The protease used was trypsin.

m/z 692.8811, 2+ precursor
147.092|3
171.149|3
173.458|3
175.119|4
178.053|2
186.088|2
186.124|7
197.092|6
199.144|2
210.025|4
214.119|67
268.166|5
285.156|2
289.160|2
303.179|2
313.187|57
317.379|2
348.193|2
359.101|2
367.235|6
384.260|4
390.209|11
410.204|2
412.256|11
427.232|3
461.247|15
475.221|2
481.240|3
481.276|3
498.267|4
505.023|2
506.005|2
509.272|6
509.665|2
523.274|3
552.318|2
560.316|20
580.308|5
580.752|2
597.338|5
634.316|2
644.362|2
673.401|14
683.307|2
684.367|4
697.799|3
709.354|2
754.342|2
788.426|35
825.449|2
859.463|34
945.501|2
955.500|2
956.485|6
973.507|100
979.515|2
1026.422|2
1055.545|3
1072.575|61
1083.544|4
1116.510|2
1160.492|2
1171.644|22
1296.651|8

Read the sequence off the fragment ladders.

The 2+ precursor ion, m/z 692.8811, has neutral mass 1383.748 Da.

y series, C-terminal residue first, counted from water plus a proton (19.018):
y1 175.119: +156.101 = R
y2 303.179: +128.060 = Q
y3 390.209: +87.030 = S
y4 461.247: +71.038 = A
y5 560.316: +99.069 = V
y6 673.401: +113.085 = L/I
y7 788.426: +115.025 = D
y8 859.463: +71.037 = A
y9 973.507: +114.044 = N
y10 1072.575: +99.068 = V
y11 1171.644: +99.069 = V
Beyond the last y ion, up to the whole peptide (MH+): 213.11 = a gap (could be G + R, or N + V, in either order)

With a proton (1.007) as the starting point, the b ladder from the N-terminus reads:
b2 214.119: +213.112 = a gap (could be G + R, or N + V, in either order)
b3 313.187: +99.068 = V
b4 412.256: +99.069 = V
b6 597.338: +185.082 = a gap (could be A + N, or G + Q, in either order)
b8 825.449: +228.111 = a gap (could be D + L/I, or E + V, or M + P, in either order)

What the steps support is <gap 213.112>VVNADLVASQR; they leave the rest open. Read L as L or I.

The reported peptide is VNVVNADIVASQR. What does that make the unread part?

Gap 213.112 -> VN (213.111)
The whole peptide comes to 1383.747 Da, against 1383.748 measured.

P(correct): 99%
Peak annotations: 973.507 y9, 214.119 b2, 1072.575 y10, 313.187 b3, 788.426 y7, 859.463 y8, 1171.644 y11, 560.316 y5, 461.247 y4, 673.401 y6, 390.209 y3, 412.256 b4, 186.124 a2, 956.485 y9-NH3, 509.272 b5-NH3, 197.092 b2-NH3, 580.308 b6-NH3, 597.338 b6, 175.119 y1, 684.367 prec-NH3++, 384.260 a4, 1055.545 y10-NH3, 171.149 int. VV-CO, 427.232 int. NVVN, 186.088 int. NA, 303.179 y2, 199.144 int. VV, 955.500 y9-H2O, 825.449 b8, 285.156 int. VNA